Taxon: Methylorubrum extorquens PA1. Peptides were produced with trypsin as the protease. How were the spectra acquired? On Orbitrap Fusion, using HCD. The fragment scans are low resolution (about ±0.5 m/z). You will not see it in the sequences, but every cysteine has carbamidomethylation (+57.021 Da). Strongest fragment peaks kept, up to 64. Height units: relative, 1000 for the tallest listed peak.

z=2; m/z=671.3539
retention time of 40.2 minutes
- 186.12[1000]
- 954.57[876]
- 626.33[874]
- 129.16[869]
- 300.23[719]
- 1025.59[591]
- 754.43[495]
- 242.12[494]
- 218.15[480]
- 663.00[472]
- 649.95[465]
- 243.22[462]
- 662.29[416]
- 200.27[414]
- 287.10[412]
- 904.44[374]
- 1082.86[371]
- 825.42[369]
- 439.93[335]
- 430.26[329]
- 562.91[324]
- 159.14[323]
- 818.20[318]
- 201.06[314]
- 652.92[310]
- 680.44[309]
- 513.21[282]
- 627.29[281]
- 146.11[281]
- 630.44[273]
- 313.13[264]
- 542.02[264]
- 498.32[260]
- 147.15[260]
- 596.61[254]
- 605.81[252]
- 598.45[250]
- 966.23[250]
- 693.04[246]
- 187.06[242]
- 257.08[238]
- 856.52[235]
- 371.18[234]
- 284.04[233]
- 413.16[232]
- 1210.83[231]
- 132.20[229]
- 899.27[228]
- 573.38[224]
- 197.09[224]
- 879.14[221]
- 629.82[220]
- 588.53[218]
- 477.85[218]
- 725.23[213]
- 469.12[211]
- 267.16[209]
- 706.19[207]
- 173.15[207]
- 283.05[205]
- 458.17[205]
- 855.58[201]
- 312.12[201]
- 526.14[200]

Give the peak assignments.
954.57 is b9+; 626.33 is b6+; 1025.59 is b10+; 754.43 is b7+; 242.12 is y2-H2O+; 662.29 is prec-H2O++; 287.10 is b3+; 825.42 is b8+; 513.21 is b5+; 627.29 is b6+ M+1; 542.02 is b11++; 605.81 is b12++; 371.18 is y4-NH3+; 132.20 is y1+; 477.85 is b9++

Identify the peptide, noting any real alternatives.
KTGPEIQAEAGQI, probability 0.99

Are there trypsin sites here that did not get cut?
Cleavage was missed after K1, for a total of 1.

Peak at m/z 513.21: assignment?
The annotation at m/z 513.21 is b5+, which stands for the first 5 residues (KTGPE), charge 1+.